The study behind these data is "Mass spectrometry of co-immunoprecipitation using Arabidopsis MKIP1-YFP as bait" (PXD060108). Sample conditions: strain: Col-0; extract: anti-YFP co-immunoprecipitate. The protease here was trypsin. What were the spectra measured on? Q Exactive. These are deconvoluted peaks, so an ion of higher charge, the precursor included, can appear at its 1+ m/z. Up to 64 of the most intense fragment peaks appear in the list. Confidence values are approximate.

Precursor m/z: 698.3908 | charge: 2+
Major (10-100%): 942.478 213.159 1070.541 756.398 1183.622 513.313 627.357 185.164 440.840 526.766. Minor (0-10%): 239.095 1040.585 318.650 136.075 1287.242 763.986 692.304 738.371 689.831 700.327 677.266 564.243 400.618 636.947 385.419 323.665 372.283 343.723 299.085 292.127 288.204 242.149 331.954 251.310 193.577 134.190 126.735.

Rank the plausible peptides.
LVIQWENPQLR (prob. 99%)

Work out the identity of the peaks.
- a2, 185.164
- b2, 213.159
- internal IQ, 242.149
- y2, 288.204
- y4, 513.313
- y8-H2O 2+, 526.766
- y5, 627.357
- y6, 756.398
- y7, 942.478
- y8, 1070.541
- y9, 1183.622